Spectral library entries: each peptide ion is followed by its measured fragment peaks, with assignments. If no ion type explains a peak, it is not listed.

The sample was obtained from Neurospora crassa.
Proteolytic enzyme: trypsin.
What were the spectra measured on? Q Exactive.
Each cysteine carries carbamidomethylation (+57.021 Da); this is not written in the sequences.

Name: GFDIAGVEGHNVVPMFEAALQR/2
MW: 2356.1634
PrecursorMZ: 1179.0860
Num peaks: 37
110.0720 12 H immonium
120.0810 16 F immonium
175.1190 14 y1+
177.1020 10 a2+
195.0880 5 internal-GH
205.0980 11 b2+
242.1500 5 internal-LQ
252.1090 4 internal-HN
263.1020 4 internal-FD
303.1760 5 y2+
309.1310 4 internal-GHN
320.1250 35 b3+
324.1300 4 internal-EGH
343.1610 4 internal-GVEG
351.1770 5 internal-HNV
357.1770 5 internal-DIAG
408.1970 6 internal-GHNV
416.2610 5 y3+
438.1720 5 internal-EGHN
533.2690 5 a6+
558.3420 17 y5+
561.2700 6 b6+
647.2840 5 internal-PMFEAA
687.3750 5 y6+
834.4420 6 y7+
965.4730 4 y8+
983.4410 6 b10+
1062.5420 100 y9+
1097.5000 9 b11+
1161.6121 32 y10+
1196.5649 9 b12+
1260.6780 14 y11+
1295.6310 8 b13+
1374.7200 24 y12+
1511.7841 6 y13+
1568.8060 12 y14+
1697.8521 8 y15+
Confidence: confident, 99%

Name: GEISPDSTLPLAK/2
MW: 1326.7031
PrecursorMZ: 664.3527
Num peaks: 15
102.0560 17 E immonium
129.1030 86 y1-H2O+
130.0870 33 y1-NH3+
147.1130 80 y1+
159.0780 20 a2+
187.0720 55 b2+
200.1400 36 y2-H2O+
201.1240 29 y2-NH3+
218.1510 28 y2+
300.1560 20 b3+
428.2880 100 y4+
471.2700 24 y9++
729.4490 18 y7+
844.4710 19 y8+
941.5300 30 y9+
Confidence: fairly confident, 90%

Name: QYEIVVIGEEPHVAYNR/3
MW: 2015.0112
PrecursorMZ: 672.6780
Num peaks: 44
101.0710 18 a1+
102.0560 35 E immonium
110.0720 27 H immonium
136.0760 62 Y immonium
159.0770 15 internal-GE-CO
171.1130 12 internal-IG
171.1500 27 internal-VV-CO
175.1190 48 y1+
185.1650 34 internal-IV-CO
187.0720 20 internal-GE
199.1450 17 internal-VV
213.1600 23 internal-IV
215.1390 30 internal-EI-CO
235.1200 36 internal-PH
243.1330 25 internal-EI
264.1340 35 a2+
274.1200 29 b2-H2O+
275.1020 24 b2-NH3+
292.1300 18 b2+
293.1150 13 internal-YE
300.1560 13 internal-IGE
316.1150 14 internal-GEE
342.2040 11 internal-EIV
380.1990 23 y6++
403.1620 32 b3-H2O+
404.1450 39 b3-NH3+
421.1720 18 b3+
428.7250 38 y7++
452.2260 11 y3+
484.2400 11 y8-H2O++
516.2450 24 b4-H2O+
517.2350 23 b4-NH3+
523.2640 66 y4+
586.2780 18 y10++
615.3180 24 b5-H2O+
622.3310 57 y5+
642.8170 15 y11++
692.3570 11 y12++
714.3840 21 b6-H2O+
759.3890 23 y6+
856.4430 100 y7+
985.4830 23 y8+
1171.5540 48 y10+
1284.6290 18 y11+
Confidence: confident, 99%

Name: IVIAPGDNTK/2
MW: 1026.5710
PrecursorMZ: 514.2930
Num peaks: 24
129.1020 10 y1-H2O+
130.0870 4 y1-NH3+
147.1140 2 y1+
155.0810 2 internal-PG
157.1340 5 internal-IA-CO
185.1290 4 internal-IA
185.1650 98 a2+
213.1600 73 b2+
248.1610 3 y2+
270.1090 10 internal-PGD
316.1560 30 y6++
326.2430 9 b3+
345.1730 3 y3-NH3+
362.2030 12 y3+
384.1500 14 internal-PGDN
477.2310 4 y4+
485.1980 8 internal-PGDNT
534.2530 16 y5+
613.2940 19 y6-H2O+
614.2820 10 y6-NH3+
631.3050 100 y6+
684.3270 3 y7-H2O+
702.3410 28 y7+
815.4220 11 y8+
Confidence: confident, 99%

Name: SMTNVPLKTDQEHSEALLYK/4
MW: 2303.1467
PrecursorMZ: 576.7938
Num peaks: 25
101.0720 13 Q immonium
104.0540 21 M immonium
110.0720 37 H immonium
129.1030 100 y1-H2O+
130.0860 34 y1-NH3+
136.0760 72 Y immonium
147.1130 48 y1+
191.0850 99 a2+
219.0800 20 b2+
292.1650 9 y2-H2O+
310.1770 59 y2+
315.1680 16 internal-TNV
339.2390 12 internal-PLK
423.2630 14 y3+
515.2270 10 b5-H2O+
555.3120 9 internal-PLKTD
591.3110 12 y15+++
717.3530 8 y12++
775.8720 9 b14-H2O++
781.3990 21 y13++
823.4650 14 y7+
837.9300 9 y14++
886.4620 23 y15++
960.5070 12 y8+
1433.6689 10 y12+
Confidence: confident, 99%